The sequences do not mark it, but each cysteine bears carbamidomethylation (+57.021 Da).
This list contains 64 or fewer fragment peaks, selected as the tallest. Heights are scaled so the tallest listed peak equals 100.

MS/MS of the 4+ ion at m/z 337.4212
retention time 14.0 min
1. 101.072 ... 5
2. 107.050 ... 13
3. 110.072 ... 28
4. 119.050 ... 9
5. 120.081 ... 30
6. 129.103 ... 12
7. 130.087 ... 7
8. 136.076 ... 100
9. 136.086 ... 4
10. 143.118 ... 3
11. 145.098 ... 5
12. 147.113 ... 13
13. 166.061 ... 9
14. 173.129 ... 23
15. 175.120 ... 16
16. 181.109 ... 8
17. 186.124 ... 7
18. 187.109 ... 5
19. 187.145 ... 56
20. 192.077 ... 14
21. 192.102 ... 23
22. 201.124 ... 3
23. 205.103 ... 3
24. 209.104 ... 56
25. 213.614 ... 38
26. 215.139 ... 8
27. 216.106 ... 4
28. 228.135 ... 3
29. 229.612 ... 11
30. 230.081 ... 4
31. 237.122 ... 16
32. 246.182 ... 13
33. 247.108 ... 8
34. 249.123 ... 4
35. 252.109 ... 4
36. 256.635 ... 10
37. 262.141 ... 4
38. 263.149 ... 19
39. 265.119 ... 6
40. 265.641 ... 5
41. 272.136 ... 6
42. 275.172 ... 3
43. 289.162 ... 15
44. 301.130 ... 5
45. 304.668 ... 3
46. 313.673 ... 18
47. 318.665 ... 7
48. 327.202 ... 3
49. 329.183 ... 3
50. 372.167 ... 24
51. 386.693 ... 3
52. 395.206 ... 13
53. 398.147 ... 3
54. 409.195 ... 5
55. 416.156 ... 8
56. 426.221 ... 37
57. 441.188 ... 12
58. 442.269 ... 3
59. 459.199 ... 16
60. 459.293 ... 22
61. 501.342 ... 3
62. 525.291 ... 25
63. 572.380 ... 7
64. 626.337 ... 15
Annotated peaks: 175.120 y1+, 289.162 y2+, 426.221 y3+, 213.614 y3++, 525.291 y4+, 263.149 y4++, 626.337 y5+, 313.673 y5++, 395.206 y6++, 209.104 b2+, 372.167 b3+, 459.199 b4+, 272.136 y2-NH3+, 409.195 y3-NH3+, 205.103 y3-NH3++, 304.668 y5-H2O++, 386.693 y6-NH3++, 441.188 b4-H2O+, 181.109 a2+, 173.129 internal TV-CO, 187.109 internal SV, 201.124 internal TV, 237.122 internal YT-CO, 247.108 internal YT-H2O, 252.109 internal HN, 265.119 internal YT, 301.130 internal HY, 110.072 immonium H, 136.076 immonium Y
Call: AHYSVYTVHNR
Assignment confidence: secure
Error: +2.2 ppm; Intensity explained: 61%; Bonds covered: 9 of 10; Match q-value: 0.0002; Species: Salmo salar

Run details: The sample originates from Salmo salar. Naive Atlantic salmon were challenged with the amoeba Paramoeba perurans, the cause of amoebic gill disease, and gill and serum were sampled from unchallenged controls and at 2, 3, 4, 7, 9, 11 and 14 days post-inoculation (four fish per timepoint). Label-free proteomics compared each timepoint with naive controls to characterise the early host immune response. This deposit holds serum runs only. Sample conditions: material: blood serum. Proteolytic enzyme: trypsin. Mass spectrometer Q Exactive, fragmentation HCD.